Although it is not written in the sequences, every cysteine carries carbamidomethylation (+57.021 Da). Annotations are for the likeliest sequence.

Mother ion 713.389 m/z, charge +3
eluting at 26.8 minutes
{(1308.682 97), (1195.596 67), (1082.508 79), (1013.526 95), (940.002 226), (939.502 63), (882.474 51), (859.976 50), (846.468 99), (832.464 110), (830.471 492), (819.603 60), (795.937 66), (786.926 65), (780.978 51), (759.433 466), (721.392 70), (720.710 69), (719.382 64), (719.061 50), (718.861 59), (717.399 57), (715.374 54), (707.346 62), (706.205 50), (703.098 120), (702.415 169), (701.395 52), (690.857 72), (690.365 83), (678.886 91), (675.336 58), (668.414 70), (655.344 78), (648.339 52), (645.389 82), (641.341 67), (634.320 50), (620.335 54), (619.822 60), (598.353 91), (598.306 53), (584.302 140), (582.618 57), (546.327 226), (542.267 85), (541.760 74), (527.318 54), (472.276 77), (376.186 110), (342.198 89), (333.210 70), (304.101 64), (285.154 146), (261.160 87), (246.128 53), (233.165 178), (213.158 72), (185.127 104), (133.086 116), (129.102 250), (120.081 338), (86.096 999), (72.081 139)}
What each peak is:
86.10 immonium L/I
830.47 y10
759.43 y9
120.08 immonium F
129.10 y1-H2O
546.33 y6
233.17 a2
702.42 y8
285.15 int(AGGV)
72.08 immonium V
376.19 b3
185.13 int(LA)
846.47 y18 2+
1308.68 b12
678.89 y15 2+
342.20 int(DLL)
261.16 b2
690.37 b13 2+
645.39 y7
1082.51 b10
472.28 y11 2+
541.76 b10 2+
333.21 y3
1195.60 b11
795.94 y17 2+
786.93 y17-H2O 2+
939.50 y20 2+
718.86 b14 2+
598.31 b11 2+
Call: LFDATSFGKDLLAGGVAAAVSK
Certainty: confident, 99%
Molecular formula: C97H156N24O30; Backbone bonds with an ion: 13 of 21; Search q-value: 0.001; Observed mass: 2137.145 Da

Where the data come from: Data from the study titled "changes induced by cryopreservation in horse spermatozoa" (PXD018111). The sample originates from Equus caballus. Proteins were proteolysed with trypsin. The fragments were produced by CID.